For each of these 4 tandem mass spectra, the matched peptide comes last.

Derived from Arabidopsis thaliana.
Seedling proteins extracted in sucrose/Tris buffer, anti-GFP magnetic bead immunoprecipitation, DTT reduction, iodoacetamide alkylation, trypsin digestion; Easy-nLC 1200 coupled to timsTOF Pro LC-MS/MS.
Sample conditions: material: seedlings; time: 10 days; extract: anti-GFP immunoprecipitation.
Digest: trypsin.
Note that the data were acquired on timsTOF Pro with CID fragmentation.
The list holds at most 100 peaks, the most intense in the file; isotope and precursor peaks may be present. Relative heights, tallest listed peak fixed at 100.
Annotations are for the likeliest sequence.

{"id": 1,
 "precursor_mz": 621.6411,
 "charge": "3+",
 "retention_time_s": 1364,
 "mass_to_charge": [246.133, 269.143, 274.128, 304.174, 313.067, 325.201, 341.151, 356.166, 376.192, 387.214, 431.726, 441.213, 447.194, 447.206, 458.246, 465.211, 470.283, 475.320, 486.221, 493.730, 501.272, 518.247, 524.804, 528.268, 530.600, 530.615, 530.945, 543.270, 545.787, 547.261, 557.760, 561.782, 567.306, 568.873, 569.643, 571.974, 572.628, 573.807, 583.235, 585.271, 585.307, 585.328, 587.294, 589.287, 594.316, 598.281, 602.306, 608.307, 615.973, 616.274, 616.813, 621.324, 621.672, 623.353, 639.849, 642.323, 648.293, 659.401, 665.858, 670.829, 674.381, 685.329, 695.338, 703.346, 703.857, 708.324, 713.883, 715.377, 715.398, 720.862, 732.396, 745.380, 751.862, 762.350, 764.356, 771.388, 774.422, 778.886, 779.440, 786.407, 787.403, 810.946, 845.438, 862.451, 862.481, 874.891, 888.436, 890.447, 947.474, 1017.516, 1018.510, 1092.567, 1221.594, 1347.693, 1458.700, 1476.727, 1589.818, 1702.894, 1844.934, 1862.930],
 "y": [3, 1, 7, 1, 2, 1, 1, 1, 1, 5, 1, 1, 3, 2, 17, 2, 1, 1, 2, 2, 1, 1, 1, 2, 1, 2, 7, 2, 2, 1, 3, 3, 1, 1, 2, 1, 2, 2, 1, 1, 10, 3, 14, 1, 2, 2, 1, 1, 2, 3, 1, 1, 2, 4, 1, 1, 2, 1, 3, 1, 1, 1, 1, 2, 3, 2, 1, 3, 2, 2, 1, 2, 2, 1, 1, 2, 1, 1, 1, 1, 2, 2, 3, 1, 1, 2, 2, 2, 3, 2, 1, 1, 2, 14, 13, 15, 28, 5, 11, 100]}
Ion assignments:
y4	458.246
y5	587.294
y6	715.377
y7	862.451
y7(2+)	431.726
y11	1347.693
y12	1476.727
y13	1589.818
y14	1702.894
b2	274.128
b3	387.214
b11(2+)	703.346
b12(2+)	751.862
y4-17	441.213
y7-17	845.438
y12-18	1458.700
y13-18(2+)	786.407
b13-18(2+)	771.388
a2	246.133
prec-17(3+)	615.973
prec	1862.930
Candidates, best first: {"C[Carbamidomethyl]IIEKENNFKEPGER": "firm"}

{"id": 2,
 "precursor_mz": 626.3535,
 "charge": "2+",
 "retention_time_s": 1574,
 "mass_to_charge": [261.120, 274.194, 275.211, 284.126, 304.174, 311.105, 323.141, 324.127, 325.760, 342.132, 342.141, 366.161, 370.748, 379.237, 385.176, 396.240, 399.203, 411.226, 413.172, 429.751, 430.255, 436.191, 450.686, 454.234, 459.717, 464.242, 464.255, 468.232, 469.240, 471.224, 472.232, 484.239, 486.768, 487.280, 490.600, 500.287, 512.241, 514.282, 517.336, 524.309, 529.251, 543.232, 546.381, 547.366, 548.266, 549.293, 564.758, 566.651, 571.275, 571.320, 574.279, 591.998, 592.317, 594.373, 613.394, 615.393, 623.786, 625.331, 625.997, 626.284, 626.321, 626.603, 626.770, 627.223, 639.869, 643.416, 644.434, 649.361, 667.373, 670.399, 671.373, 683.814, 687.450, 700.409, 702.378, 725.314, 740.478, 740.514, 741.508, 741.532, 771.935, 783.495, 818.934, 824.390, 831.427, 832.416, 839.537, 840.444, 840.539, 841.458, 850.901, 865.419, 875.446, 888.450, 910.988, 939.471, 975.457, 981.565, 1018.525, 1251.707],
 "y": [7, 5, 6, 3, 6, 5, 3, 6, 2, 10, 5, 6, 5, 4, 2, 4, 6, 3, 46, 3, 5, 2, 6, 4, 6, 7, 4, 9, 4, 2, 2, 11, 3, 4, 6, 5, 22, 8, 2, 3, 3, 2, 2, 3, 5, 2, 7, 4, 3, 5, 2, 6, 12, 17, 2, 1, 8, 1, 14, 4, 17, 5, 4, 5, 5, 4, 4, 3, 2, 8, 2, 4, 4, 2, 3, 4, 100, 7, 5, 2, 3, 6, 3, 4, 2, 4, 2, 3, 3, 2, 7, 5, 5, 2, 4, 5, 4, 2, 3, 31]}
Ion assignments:
y2	275.211
y6	643.416
y7	740.478
y7(2+)	370.748
y8	839.537
b3	342.132
b4	413.172
b5	512.241
b3-18	324.127
a4	385.176
prec	1251.707
int. PPIA	379.237
Candidates, best first: {"[Gln->pyro-Glu]-QTEAVPPIASKK": "good"}

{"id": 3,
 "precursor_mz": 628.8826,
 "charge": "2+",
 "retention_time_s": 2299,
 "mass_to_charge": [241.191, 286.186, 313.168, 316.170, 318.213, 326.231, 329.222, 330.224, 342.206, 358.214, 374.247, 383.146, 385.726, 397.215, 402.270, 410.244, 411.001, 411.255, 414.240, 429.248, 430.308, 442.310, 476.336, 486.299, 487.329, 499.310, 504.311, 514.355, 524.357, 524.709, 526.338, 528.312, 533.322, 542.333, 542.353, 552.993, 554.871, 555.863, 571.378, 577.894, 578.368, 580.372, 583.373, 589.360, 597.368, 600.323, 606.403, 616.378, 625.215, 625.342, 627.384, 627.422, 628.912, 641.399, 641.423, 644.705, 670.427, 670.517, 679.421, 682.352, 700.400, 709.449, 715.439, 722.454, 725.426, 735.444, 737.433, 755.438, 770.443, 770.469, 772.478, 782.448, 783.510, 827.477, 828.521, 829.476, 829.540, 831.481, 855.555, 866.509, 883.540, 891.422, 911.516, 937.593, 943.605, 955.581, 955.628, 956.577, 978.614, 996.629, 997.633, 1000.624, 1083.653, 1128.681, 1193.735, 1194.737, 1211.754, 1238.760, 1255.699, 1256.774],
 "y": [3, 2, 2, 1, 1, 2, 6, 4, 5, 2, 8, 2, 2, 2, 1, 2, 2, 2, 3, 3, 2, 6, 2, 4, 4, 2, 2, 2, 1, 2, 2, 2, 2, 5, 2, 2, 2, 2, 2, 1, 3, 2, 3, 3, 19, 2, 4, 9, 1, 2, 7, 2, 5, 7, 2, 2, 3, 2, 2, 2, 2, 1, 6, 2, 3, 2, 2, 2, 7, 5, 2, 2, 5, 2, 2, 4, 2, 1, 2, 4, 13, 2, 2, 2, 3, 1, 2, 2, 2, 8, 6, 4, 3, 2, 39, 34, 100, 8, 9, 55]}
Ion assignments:
y3	374.247
y4	487.329
y6	715.439
y7	829.476
y10	1128.681
b3	329.222
b5	542.333
b7	770.443
b7(2+)	385.726
b8	883.540
b9	996.629
y8-17	911.516
b4-17	411.255
b8-17	866.509
b9-18	978.614
prec	1256.774
b9 M+1	997.633
Candidates, best first: {"KLSVNLDLLNK": "firm"}

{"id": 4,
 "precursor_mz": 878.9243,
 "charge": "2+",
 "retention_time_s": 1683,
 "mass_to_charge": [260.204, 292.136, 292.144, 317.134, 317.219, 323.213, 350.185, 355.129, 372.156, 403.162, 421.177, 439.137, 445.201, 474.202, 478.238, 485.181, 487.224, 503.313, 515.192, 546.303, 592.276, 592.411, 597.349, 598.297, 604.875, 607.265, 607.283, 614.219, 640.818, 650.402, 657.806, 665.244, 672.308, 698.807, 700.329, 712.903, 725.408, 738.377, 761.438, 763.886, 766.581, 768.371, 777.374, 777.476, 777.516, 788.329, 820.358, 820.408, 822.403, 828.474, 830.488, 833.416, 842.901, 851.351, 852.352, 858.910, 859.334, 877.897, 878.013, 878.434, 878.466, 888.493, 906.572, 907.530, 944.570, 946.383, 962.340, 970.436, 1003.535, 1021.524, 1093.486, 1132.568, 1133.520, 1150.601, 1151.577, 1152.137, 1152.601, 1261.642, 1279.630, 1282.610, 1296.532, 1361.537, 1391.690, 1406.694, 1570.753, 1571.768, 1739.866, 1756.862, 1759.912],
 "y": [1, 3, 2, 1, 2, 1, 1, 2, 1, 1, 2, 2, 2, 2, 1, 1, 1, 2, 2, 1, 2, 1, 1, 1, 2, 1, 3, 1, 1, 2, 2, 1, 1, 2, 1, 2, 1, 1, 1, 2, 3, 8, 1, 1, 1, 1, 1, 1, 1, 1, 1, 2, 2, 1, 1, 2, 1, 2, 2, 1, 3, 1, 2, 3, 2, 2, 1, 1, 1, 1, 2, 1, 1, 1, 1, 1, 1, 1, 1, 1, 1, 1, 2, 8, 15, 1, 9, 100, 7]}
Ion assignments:
y2	260.204
y3	317.219
y7	777.476
y9	1021.524
y10	1150.601
y11	1279.630
y13	1570.753
b4	478.238
b5	607.283
b7	851.351
y8-18	888.493
y9-18	1003.535
y10-18	1132.568
y11-18	1261.642
y13-17(2+)	777.374
prec	1756.862
b7 M+1	852.352
y13 M+1	1571.768
Candidates, best first: {"SVYQEEDEQGFKGLK": "good"}